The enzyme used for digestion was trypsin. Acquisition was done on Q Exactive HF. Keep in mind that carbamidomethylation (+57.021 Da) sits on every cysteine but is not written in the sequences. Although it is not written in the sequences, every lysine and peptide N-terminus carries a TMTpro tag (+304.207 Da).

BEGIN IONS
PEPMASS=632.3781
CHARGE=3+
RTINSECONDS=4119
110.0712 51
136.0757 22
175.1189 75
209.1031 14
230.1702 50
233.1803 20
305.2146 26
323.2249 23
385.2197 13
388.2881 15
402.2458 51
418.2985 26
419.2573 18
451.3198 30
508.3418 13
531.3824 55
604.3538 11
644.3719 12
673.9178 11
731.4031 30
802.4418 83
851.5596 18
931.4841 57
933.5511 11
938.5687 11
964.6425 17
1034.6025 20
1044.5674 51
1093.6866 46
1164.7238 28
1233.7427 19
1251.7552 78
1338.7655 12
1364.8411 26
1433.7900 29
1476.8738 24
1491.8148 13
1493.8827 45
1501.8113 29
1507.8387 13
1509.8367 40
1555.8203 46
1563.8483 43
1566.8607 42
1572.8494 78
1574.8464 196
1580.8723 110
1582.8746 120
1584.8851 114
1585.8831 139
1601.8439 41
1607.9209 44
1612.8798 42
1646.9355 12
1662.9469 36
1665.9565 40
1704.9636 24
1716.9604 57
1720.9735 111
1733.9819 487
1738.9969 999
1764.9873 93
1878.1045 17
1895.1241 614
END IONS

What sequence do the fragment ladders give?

The precursor is at m/z 632.3781, its charge is 3+, and its neutral mass is 1894.112 Da.

y series, reading in from the C-terminus, initial value water plus a proton (19.018):
y1 175.1189: +156.1011 = R
y3 402.2458: +227.1269 = a gap (could be A + R, or L/I + N, or Q + V, in either order)
y5 644.3719: +242.1261 = a gap (could be E + L/I, in either order)
y6 731.4031: +87.0312 = S
y7 802.4418: +71.0387 = A
y8 931.4841: +129.0423 = E
y9 1044.5674: +113.0833 = L/I
y10 1476.8738: +432.3064 = K(+304.21)
Delta mass, final y ion to intact peptide (MH+): 418.25 = N with the terminal +304.21

b series, reading in from the N-terminus, initial value a proton (1.007):
b1 419.2573: +418.2500 = N with the terminal +304.21
b2 851.5596: +432.3023 = K(+304.21)
b3 964.6425: +113.0829 = L/I
b4 1093.6866: +129.0441 = E
b5 1164.7238: +71.0372 = A
b6 1251.7552: +87.0314 = S
b7 1364.8411: +113.0859 = L/I
b8 1493.8827: +129.0416 = E
b9 1607.9209: +114.0382 = N
From the end of the b ladder to the whole peptide (MH+, less water): 269.19 = a gap (could be L/I + R, in either order)

b 1607.9209 plus y 175.1189 differs from the neutral mass plus two protons by 113.09 = L/I

Match = NKLEASIENLR, mass (calc.) = 1894.113 Da. Caveat: nothing in these steps tells L from I.

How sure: secure, 99%
Identified fragments: 1895.1241 [prec]; 802.4418 [y7]; 1251.7552 [b6]; 175.1189 [y1]; 931.4841 [y8]; 402.2458 [y3]; 1044.5674 [y9]; 1093.6866 [b4]; 1493.8827 [b8]; 1607.9209 [b9]; 731.4031 [y6]; 1164.7238 [b5]; 305.2146 [whole tag]; 1364.8411 [b7]; 1476.8738 [y10]; 1233.7427 [b6-18]; 851.5596 [b2]; 419.2573 [b1]; 964.6425 [b3]; 385.2197 [y3-17]; 644.3719 [y5]; 673.9178 [b7-18^2]